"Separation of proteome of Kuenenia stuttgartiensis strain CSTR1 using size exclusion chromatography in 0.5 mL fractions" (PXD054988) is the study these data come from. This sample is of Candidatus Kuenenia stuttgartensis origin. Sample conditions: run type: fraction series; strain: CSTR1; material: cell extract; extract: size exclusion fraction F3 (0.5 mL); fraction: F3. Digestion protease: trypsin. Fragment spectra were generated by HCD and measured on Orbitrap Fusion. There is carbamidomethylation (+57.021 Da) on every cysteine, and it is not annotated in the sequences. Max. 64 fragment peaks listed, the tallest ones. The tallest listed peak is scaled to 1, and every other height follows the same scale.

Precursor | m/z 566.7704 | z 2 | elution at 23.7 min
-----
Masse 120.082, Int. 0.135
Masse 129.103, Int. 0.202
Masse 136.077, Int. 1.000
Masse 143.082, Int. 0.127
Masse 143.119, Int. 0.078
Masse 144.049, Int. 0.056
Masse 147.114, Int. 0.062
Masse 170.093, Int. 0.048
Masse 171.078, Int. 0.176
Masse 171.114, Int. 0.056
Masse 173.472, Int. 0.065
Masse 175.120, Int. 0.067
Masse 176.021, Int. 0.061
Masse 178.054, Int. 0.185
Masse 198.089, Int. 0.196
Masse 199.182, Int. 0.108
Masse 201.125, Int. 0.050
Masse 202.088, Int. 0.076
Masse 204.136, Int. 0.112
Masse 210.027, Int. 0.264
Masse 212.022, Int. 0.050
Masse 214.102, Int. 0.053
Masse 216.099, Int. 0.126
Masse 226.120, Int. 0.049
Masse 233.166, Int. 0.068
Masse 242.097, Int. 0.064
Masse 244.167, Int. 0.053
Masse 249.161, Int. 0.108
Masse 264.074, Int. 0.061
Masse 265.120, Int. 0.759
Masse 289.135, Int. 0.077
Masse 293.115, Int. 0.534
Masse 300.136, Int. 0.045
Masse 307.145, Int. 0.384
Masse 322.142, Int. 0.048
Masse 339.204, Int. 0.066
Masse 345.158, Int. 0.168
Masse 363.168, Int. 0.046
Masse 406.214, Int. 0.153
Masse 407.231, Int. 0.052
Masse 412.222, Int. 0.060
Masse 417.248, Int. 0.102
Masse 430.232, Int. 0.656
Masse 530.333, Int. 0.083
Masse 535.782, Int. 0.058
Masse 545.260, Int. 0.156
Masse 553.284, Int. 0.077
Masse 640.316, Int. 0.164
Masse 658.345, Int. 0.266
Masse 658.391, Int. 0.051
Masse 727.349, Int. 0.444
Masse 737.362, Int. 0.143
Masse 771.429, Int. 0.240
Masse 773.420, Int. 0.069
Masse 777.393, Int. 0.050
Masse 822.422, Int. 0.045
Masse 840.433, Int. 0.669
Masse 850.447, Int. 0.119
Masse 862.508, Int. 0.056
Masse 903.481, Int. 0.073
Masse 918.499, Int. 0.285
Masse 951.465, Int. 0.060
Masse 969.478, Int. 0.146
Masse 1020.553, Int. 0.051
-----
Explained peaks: y1 +K (147.11), y2 +C (307.15), y3 +V (406.21), y4 +F (553.28), y5 +S (640.32), y6 +S (727.35), y7 +L (840.43), y8 +E (969.48), b2 +YE (293.12), y1-H2O (129.10), y2-H2O (289.14), y7-H2O (822.42), y8-H2O (951.47), a2 (265.12), internal LS (201.13), internal SSF (322.14), immonium F (120.08), immonium Y (136.08)
Top candidate: YELSSFVCK (prob. 99%)
Modifications: only the fixed ones
Monoisotopic mass: 1131.5270 Da
Mass error: -0.7 ppm
Matched intensity: 49%
Bonds covered: 8 of 8
Observed mass: 1131.526 Da